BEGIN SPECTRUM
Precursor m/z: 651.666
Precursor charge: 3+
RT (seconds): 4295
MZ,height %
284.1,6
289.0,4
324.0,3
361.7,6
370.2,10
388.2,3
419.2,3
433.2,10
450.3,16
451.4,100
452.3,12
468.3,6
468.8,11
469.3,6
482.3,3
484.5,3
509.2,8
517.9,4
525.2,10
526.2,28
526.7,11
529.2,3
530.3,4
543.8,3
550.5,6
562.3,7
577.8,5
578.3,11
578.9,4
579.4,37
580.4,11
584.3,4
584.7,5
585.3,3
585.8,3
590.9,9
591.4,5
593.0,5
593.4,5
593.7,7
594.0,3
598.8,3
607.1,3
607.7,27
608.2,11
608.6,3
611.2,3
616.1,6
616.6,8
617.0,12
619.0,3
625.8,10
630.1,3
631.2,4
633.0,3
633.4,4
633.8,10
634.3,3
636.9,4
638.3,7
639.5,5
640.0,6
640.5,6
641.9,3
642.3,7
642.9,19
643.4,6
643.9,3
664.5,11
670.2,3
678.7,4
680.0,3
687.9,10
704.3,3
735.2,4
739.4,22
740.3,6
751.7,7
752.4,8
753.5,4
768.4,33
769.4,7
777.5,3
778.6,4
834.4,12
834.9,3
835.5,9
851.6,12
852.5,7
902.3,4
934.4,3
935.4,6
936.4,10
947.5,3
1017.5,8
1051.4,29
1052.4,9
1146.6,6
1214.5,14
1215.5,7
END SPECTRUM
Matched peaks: y_1 451.4 | y_2 579.4 | y_3 739.4 | y_3++ 370.2 | y_5 1017.5 | y_5++ 509.2 | y_7++ 593.4 | b_1 468.3 | b_3 768.4 | b_5 936.4 | b_5++ 468.8 | b_6 1051.4 | b_6++ 526.2 | b_7 1214.5 | b_7++ 607.7 | b_8++ 687.9 | y_1-H2O or b_4++ 433.2 | y_1 13C 452.3 | y_2 13C 580.4 | b_3 13C 769.4 | b_6 13C 1052.4 | b_7 13C 1215.5
First choice: [TMTpro]-YWNPADYC[Carbamidomethyl]QK[TMTpro] - 99%
Modified residues: a TMTpro tag on the N-terminus, carbamidomethylation on C8 and a TMTpro tag on K10
Calculated monoisotopic mass: 1951.9748 Da
Intensity explained: 48%
Bond coverage: 7 of 9
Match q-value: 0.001

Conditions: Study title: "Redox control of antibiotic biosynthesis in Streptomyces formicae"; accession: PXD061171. Sample source (organism): Streptomyces formicae. Sample details: material: whole-cell biomass; medium: SFM agar; time: 5 days growth. The peptides come from proteins digested with trypsin. Run on Orbitrap Eclipse, fragmented with CID. Expect fragment mass errors of up to 0.5 m/z.